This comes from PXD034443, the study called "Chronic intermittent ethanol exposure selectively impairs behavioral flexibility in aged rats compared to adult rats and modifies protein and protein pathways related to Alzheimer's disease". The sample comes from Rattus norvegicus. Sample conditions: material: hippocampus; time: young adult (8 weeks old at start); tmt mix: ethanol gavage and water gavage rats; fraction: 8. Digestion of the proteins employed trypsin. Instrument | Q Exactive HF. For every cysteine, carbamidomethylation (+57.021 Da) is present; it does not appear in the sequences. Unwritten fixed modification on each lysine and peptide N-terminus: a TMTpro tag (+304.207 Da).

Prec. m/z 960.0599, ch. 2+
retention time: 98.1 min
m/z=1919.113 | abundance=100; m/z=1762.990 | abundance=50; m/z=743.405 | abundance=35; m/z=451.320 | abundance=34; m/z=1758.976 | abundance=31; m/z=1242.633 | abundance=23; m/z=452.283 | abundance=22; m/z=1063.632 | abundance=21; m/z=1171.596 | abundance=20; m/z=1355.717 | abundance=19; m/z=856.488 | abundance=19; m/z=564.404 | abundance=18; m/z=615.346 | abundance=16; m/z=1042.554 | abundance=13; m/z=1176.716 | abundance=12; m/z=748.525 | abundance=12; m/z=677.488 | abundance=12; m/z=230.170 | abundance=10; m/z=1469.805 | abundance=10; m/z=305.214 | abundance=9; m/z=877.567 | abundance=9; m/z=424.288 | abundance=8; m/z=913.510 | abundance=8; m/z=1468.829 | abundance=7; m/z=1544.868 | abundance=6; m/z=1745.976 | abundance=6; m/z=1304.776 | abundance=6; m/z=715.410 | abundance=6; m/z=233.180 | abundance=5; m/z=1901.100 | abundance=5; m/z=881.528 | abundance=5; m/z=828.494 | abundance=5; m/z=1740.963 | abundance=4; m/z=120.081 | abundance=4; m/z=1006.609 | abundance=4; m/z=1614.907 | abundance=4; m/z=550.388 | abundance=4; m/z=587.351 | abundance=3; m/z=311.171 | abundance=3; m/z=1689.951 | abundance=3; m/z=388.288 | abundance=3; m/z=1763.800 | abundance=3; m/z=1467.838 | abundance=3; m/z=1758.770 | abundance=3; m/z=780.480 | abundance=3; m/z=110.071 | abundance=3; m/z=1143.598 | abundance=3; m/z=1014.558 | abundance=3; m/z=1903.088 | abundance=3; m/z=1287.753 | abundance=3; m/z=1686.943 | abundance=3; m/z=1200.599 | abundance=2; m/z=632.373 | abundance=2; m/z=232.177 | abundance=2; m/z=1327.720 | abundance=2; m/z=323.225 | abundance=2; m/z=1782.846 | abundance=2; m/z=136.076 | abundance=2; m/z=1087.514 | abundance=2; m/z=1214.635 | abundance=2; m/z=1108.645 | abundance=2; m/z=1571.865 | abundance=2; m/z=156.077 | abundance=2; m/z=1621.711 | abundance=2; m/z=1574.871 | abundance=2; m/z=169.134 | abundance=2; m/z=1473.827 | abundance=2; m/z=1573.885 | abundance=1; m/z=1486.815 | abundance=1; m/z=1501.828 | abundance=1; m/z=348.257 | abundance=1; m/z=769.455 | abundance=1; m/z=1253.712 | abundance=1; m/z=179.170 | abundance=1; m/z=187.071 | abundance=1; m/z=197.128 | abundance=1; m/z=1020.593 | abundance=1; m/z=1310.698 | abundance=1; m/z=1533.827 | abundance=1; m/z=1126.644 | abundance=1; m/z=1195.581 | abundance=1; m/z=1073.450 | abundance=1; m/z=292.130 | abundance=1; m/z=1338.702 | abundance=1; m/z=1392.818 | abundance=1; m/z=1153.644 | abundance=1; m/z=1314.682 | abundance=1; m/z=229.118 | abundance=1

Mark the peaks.
451.320 = y1 | 564.404 = y2 | 677.488 = y3 | 748.525 = y4 | 877.567 = y5 | 1006.609 = y6 | 1063.632 = y7 | 1176.716 = y8 | 1304.776 = y9 | 1467.838 = y10 | 452.283 = b1 | 615.346 = b2 | 743.405 = b3 | 856.488 = b4 | 913.510 = b5 | 1042.554 = b6 | 1171.596 = b7 | 1242.633 = b8 | 1355.717 = b9 | 1287.753 = y9-NH3 | 1338.702 = b9-NH3 | 424.288 = a1 | 587.351 = a2 | 715.410 = a3 | 828.494 = a4 | 1014.558 = a6 | 1143.598 = a7 | 1214.635 = a8 | 1327.720 = a9 | 1919.113 = precursor | 187.071 = internal-GE | 292.130 = internal-YQ | 120.081 = imm(F) | 136.076 = imm(Y) | 305.214 = whole tag

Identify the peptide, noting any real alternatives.
FYQLGEEALLK
Confidence: almost certain

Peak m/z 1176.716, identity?
The peak at m/z 1176.716 belongs to y8, i.e. the last 8 residues (LGEEALLK), charge 1+.

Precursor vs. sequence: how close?
A theoretical m/z of 960.0603 puts the error at -0.4 ppm.